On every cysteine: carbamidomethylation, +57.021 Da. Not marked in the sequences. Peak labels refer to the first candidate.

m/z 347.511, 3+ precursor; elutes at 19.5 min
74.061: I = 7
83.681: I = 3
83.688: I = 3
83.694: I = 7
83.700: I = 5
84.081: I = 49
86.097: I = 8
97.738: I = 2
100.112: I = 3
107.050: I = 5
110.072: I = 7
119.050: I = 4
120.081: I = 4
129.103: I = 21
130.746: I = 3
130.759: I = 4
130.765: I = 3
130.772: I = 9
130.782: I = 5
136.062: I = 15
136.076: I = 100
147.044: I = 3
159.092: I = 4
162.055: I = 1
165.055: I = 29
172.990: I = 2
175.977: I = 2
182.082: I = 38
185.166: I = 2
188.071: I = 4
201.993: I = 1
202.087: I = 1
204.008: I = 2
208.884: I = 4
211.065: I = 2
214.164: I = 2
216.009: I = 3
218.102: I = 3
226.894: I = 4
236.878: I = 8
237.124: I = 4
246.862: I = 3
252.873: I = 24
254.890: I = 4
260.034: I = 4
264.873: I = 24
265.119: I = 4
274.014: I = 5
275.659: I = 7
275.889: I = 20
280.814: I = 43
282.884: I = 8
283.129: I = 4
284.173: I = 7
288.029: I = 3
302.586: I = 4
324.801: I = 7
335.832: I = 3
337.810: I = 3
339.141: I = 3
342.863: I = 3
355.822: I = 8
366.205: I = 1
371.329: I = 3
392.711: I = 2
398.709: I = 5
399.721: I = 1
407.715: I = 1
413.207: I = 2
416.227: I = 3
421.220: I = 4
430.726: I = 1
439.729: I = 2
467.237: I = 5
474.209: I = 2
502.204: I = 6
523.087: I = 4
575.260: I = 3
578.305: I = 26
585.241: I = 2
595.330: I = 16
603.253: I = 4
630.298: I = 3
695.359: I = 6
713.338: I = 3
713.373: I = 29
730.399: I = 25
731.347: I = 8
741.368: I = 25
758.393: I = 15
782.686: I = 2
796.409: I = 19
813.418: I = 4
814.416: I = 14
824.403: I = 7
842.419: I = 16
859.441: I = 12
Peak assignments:
182.082,y1
283.129,y2
129.103,b2^2+
595.330,b6
758.393,b7
859.441,b8
265.119,y2-H2O
578.305,b6-NH3
741.368,b7-NH3
842.419,b8-NH3
421.220,b8-H2O^2+
730.399,a7
339.141,internal SGGH
74.061,immonium T
84.081,immonium K-NH3
110.072,immonium H
136.076,immonium Y
Top candidate: KKSGGHYTY (confidence 0.95)
Share of listed intensity explained: 43%
Bond coverage: 4 of 8
Source protein: Cystine/glutamate transporter (SLC7A11, Q9UPY5)
Observed mass: 1039.511 Da
Order taken from the database: S3-H6

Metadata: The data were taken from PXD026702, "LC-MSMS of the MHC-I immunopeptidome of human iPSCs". Organism: Homo sapiens. The peptides were analyzed without enzymatic digestion. The peptides were measured on Q Exactive HF.